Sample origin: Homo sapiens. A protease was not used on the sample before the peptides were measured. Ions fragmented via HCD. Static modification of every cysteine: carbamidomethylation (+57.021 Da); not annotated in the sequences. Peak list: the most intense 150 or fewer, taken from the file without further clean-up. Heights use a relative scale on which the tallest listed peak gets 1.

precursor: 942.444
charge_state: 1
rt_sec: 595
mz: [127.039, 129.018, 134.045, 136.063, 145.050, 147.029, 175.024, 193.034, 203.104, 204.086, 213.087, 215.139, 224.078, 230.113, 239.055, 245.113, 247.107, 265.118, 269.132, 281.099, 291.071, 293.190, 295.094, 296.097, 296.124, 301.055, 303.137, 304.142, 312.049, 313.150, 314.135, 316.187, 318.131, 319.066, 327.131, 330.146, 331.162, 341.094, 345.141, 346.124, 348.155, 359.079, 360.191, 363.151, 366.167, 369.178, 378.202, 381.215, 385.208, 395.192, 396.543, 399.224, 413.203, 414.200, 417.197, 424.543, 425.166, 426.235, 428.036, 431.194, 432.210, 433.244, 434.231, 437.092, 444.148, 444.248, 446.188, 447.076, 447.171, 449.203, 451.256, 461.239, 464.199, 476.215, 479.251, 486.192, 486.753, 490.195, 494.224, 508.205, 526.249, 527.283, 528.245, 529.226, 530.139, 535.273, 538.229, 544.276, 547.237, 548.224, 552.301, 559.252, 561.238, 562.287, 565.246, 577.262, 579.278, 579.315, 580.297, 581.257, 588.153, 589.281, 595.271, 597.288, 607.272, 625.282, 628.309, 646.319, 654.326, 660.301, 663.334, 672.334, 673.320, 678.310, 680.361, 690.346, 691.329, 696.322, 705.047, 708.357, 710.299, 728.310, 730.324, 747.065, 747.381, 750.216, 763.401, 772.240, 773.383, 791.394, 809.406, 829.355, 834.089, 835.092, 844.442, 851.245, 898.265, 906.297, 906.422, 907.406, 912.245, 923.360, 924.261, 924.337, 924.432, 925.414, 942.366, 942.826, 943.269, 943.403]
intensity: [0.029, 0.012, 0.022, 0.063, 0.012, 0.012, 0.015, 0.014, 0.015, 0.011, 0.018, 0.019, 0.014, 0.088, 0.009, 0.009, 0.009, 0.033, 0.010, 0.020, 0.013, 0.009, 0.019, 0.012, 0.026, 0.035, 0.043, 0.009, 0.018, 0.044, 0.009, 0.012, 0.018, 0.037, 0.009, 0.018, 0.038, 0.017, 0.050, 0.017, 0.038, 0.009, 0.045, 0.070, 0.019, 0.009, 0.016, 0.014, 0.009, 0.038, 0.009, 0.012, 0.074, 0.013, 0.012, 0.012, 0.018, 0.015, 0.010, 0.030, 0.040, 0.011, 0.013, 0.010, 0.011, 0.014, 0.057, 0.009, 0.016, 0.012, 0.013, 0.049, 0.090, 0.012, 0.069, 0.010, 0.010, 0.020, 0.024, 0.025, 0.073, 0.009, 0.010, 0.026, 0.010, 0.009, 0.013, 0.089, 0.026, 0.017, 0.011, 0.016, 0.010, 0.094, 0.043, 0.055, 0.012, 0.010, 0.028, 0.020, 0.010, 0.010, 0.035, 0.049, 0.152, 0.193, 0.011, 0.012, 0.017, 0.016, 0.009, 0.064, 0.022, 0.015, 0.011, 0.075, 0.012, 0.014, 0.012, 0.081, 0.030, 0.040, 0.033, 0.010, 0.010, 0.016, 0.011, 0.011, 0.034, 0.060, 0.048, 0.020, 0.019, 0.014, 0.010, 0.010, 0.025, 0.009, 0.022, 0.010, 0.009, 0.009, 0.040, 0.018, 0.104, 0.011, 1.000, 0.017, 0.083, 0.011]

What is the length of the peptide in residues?
Residues: 8.

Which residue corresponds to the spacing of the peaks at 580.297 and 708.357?
Here the gap is 128.060, a match for glutamine (Q) with its residue mass of 128.059.

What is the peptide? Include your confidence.
ITYTTQTD
Confidence in the match: very strong
Other possibilities: nothing close

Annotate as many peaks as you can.
m/z 134.045: y1
m/z 363.151: y3
m/z 464.199: y4
m/z 565.246: y5
m/z 728.310: y6
m/z 829.355: y7
m/z 215.139: b2
m/z 378.202: b3
m/z 479.251: b4
m/z 580.297: b5
m/z 708.357: b6
m/z 809.406: b7
m/z 345.141: y3-H2O
m/z 446.188: y4-H2O
m/z 447.171: y4-NH3
m/z 547.237: y5-H2O
m/z 548.224: y5-NH3
m/z 710.299: y6-H2O
m/z 461.239: b4-H2O
m/z 562.287: b5-H2O
m/z 690.346: b6-H2O
m/z 691.329: b6-NH3
m/z 791.394: b7-H2O
m/z 451.256: a4
m/z 552.301: a5
m/z 680.361: a6
m/z 924.432: parent-H2O
m/z 925.414: parent-NH3
m/z 313.150: internal TTQ-H2O
m/z 331.162: internal TTQ
m/z 348.155: internal TYT-H2O
m/z 366.167: internal TYT
m/z 432.210: internal TTQT
m/z 494.224: internal YTTQ

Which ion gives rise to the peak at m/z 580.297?
For m/z 580.297, the assignment is b5: the first 5 residues (ITYTT), charge 1+.

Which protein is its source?
NF-X1-type zinc finger protein NFXL1 (NFXL1, Q6ZNB6), residues 129 to 136.